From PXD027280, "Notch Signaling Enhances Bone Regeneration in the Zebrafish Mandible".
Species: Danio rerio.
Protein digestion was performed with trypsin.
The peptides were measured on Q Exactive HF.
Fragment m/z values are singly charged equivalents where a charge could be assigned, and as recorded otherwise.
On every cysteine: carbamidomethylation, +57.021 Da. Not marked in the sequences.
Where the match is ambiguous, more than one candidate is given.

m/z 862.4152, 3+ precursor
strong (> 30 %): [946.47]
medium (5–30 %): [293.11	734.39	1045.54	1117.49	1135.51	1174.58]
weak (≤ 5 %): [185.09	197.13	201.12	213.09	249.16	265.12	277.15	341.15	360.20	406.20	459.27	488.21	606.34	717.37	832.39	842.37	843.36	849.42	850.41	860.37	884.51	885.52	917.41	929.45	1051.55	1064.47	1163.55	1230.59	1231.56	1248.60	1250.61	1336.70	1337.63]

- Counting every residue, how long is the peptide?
  The peptide is 23 residues long.

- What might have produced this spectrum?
  #1 VGEDMNTIGFAIYEVPDQFVGQR (secure)

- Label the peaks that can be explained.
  {"PD-CO internal": 185.09, "VP internal": 197.13, "PD internal": 213.09, "IY-CO internal": 249.16, "YE-CO internal": 265.12, "IY internal": 277.15, "YE internal": 293.11, "PDQ internal": 341.15, "y3+": 360.20, "IYE internal": 406.20, "y4+": 459.27, "PDQF internal": 488.21, "y5+": 606.34, "y6-NH3+": 717.37, "y6+": 734.39, "y7-NH3+": 832.39, "b8-H2O+": 842.37, "b8-NH3+": 843.36, "y7+": 849.42, "b8+": 860.37, "b9+": 917.41, "y8-NH3+": 929.45, "y8+": 946.47, "y9+": 1045.54, "b10+": 1064.47, "b11-H2O+": 1117.49, "b11+": 1135.51, "y10+": 1174.58, "b12-H2O+": 1230.59, "b12-NH3+": 1231.56, "b12+": 1248.60, "y11+": 1337.63}

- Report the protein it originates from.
  Calpain-2 catalytic subunit (capn2l, Q6DFZ8), residues 422 to 444.